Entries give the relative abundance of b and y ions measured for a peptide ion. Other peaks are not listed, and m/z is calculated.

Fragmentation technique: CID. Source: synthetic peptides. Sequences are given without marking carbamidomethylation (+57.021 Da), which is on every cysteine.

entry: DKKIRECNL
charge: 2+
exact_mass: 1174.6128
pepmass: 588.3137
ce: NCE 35
masses: [243.158, 244.129, 246.145, 321.208, 346.163, 372.224, 406.175, 466.753, 485.308, 522.766, 530.800, 535.218, 641.409, 691.319, 770.452, 804.403, 930.483, 932.498, 1044.526]
heights: [42, 15, 16, 2, 11, 51, 12, 411, 37, 999, 166, 145, 6, 12, 11, 60, 32, 54, 51]
ann: ["b4^2", "b2", "y2", "b5^2", "y5^2", "b3", "y3", "y7^2", "b4", "b8^2", "y8^2", "y4", "b5", "y5", "b6", "y6", "b7", "y7", "b8"]

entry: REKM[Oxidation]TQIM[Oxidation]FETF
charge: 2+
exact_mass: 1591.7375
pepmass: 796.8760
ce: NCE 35
masses: [267.134, 286.151, 395.697, 396.177, 414.246, 452.239, 543.245, 561.281, 599.291, 662.329, 663.813, 690.280, 714.336, 718.825, 790.388, 903.472, 931.423, 1032.471, 1050.507, 1179.506, 1197.575, 1307.601, 1326.618, 1427.666, 1436.644]
heights: [203, 98, 10, 40, 100, 72, 210, 88, 140, 62, 999, 150, 557, 25, 91, 498, 16, 41, 427, 23, 89, 45, 93, 10, 7]
ann: ["y2", "b2", "b6^2", "y3", "b3", "b7^2", "y4", "b4", "b9^2", "b5", "b10^2", "y5", "b11^2", "y11^2", "b6", "b7", "y7", "y8", "b8", "y9", "b9", "y10", "b10", "b11", "y11"]

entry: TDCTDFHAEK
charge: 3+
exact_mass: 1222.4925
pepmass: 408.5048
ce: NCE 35
masses: [147.113, 174.100, 217.082, 242.629, 276.155, 316.164, 347.193, 373.677, 377.113, 424.201, 439.161, 474.679, 478.160, 484.251, 504.216, 539.201, 561.730, 593.187, 631.320, 740.256, 746.347, 847.394, 877.315]
heights: [12, 1, 127, 15, 12, 335, 36, 26, 33, 108, 8, 3, 4, 23, 999, 22, 175, 73, 17, 1, 20, 9, 1]
ann: ["y1", "y3^2", "b2", "y4^2", "y2", "y5^2", "y3", "y6^2", "b3", "y7^2", "b7^2", "b8^2", "b4", "y4", "y8^2", "b9^2", "y9^2", "b5", "y5", "b6", "y6", "y7", "b7"]

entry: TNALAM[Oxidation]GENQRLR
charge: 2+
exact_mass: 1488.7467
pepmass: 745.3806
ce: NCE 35
masses: [216.098, 287.135, 288.203, 400.219, 408.228, 436.738, 444.304, 471.256, 510.256, 545.775, 572.363, 601.783, 602.317, 618.292, 637.835, 658.325, 675.313, 686.406, 694.857, 804.356, 815.448, 872.470, 918.399, 1019.505, 1046.457, 1090.542, 1202.558, 1203.626, 1274.663, 1315.642]
heights: [49, 227, 135, 129, 140, 104, 74, 220, 109, 155, 179, 110, 213, 87, 254, 96, 40, 999, 116, 175, 35, 133, 50, 51, 92, 38, 172, 59, 8, 356]
ann: ["b2", "b3", "y2", "b4", "y6^2", "y7^2", "y3", "b5", "y8^2", "y9^2", "y4", "b11^2", "y10^2", "b6", "y11^2", "b12^2", "b7", "y5", "y12^2", "b8", "y6", "y7", "b9", "y8", "b10", "y9", "b11", "y10", "y11", "b12"]

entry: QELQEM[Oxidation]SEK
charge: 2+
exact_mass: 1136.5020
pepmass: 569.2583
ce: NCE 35
masses: [258.108, 276.155, 320.136, 363.187, 371.193, 384.166, 440.708, 499.251, 505.229, 510.223, 628.294, 639.265, 767.324, 775.329, 862.361, 880.408, 991.404, 1009.451]
heights: [190, 144, 12, 214, 135, 151, 469, 46, 153, 334, 20, 771, 328, 88, 149, 274, 244, 999]
ann: ["b2", "y2", "y5^2", "y3", "b3", "y6^2", "y7^2", "b4", "y8^2", "y4", "b5", "y5", "y6", "b6", "b7", "y7", "b8", "y8"]

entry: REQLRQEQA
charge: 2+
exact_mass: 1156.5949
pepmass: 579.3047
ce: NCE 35
masses: [218.114, 264.150, 286.151, 316.162, 342.201, 347.156, 406.230, 414.210, 436.733, 470.752, 475.215, 527.294, 631.316, 683.395, 744.400, 811.453, 872.458, 940.496, 1001.501]
heights: [21, 3, 96, 1, 117, 3, 109, 119, 3, 999, 30, 223, 34, 80, 66, 7, 143, 5, 141]
ann: ["y2", "b4^2", "b2", "y5^2", "b5^2", "y3", "b6^2", "b3", "y7^2", "b7^2", "y4", "b4", "y5", "b5", "y6", "b6", "y7", "b7", "y8"]

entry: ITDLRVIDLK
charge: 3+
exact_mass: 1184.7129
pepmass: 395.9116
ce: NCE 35
masses: [147.113, 188.116, 215.139, 244.658, 260.197, 300.179, 330.166, 349.713, 372.242, 375.224, 406.255, 428.784, 463.769, 486.298, 488.308, 520.311, 536.822, 587.376, 599.351, 698.420, 743.477, 811.504, 926.531]
heights: [19, 9, 135, 3, 633, 9, 90, 13, 13, 6, 5, 478, 735, 740, 5, 8, 999, 7, 7, 15, 1, 2, 4]
ann: ["y1", "y3^2", "b2", "y4^2", "y2", "b5^2", "b3", "b6^2", "y6^2", "y3", "b7^2", "y7^2", "b8^2", "y8^2", "y4", "b9^2", "y9^2", "y5", "b5", "b6", "y6", "b7", "b8"]

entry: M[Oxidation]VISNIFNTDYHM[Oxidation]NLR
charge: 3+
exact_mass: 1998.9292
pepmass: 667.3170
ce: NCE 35
masses: [247.111, 275.144, 288.203, 343.674, 360.195, 402.246, 425.205, 447.227, 482.719, 533.243, 549.281, 561.270, 590.264, 674.354, 686.340, 720.340, 777.362, 799.853, 820.878, 849.404, 856.874, 877.420, 913.416, 926.954, 935.466, 964.431, 1065.478, 1151.540, 1179.521, 1314.604, 1326.590, 1553.717, 1640.749]
heights: [68, 1, 1, 8, 108, 8, 30, 22, 11, 28, 9, 13, 26, 14, 22, 50, 100, 2, 687, 19, 1, 999, 6, 49, 4, 8, 7, 7, 5, 1, 4, 1, 1]
ann: ["b2", "y4^2", "y2", "y5^2", "b3", "y3", "y6^2", "b4", "y7^2", "y8^2", "y4", "b5", "y9^2", "b6", "y5", "y11^2", "y12^2", "b13^2", "y13^2", "y6", "b14^2", "y14^2", "b15^2", "y15^2", "b8", "y7", "y8", "b10", "y9", "b11", "y10", "y12", "y13"]

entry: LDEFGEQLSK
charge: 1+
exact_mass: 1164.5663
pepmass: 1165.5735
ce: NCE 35
masses: [347.229, 358.161, 475.287, 505.229, 562.251, 604.330, 661.352, 691.293, 808.420, 819.352, 932.436, 937.463, 1019.468, 1052.490]
heights: [15, 15, 129, 22, 14, 63, 181, 64, 375, 236, 185, 999, 92, 53]
ann: ["y3", "b3", "y4", "b4", "b5", "y5", "y6", "b6", "y7", "b7", "b8", "y8", "b9", "y9"]

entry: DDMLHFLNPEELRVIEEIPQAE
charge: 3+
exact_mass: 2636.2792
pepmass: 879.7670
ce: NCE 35
masses: [347.156, 362.102, 380.160, 444.209, 475.186, 542.250, 557.293, 592.320, 612.245, 648.862, 671.293, 686.336, 713.383, 727.835, 759.313, 777.904, 805.885, 815.378, 826.430, 855.419, 872.397, 883.452, 911.961, 928.462, 976.483, 986.440, 1013.528, 1027.531, 1041.004, 1097.546, 1138.600, 1146.073, 1183.632, 1210.102, 1212.535, 1245.620, 1261.633, 1296.716, 1341.578, 1425.758, 1454.662, 1554.801, 1610.763, 1951.958]
heights: [13, 4, 6, 331, 9, 17, 61, 28, 16, 29, 29, 68, 73, 40, 38, 85, 304, 143, 59, 76, 7, 8, 96, 33, 123, 39, 14, 15, 304, 999, 30, 39, 29, 84, 19, 65, 4, 15, 8, 10, 9, 1, 7, 1]
ann: ["y3", "b3", "b6^2", "y4", "b4", "b9^2", "y5", "y10^2", "b5", "y11^2", "b11^2", "y6", "y12^2", "b12^2", "b6", "y13^2", "b13^2", "y7", "y14^2", "b14^2", "b7", "y15^2", "b15^2", "y8", "b16^2", "b8", "y17^2", "y9", "b17^2", "b18^2", "y19^2", "b19^2", "y10", "b20^2", "b10", "b21^2", "y21^2", "y11", "b11", "y12", "b12", "y13", "b13", "b16"]

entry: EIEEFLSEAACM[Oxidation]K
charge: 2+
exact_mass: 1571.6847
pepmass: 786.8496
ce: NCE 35
masses: [243.134, 294.148, 363.151, 372.177, 454.179, 501.219, 525.216, 596.253, 648.288, 665.786, 722.328, 725.296, 761.372, 812.328, 848.404, 925.412, 977.446, 1048.483, 1072.480, 1119.520, 1201.523, 1279.551, 1330.565, 1426.587]
heights: [36, 179, 26, 31, 329, 122, 496, 495, 216, 226, 103, 516, 531, 999, 154, 491, 145, 277, 273, 170, 134, 64, 106, 103]
ann: ["b2", "y2", "y6^2", "b3", "y3", "b4", "y4", "y5", "b5", "y11^2", "y12^2", "y6", "b6", "y7", "b7", "y8", "b8", "b9", "y9", "b10", "y10", "b11", "y11", "b12"]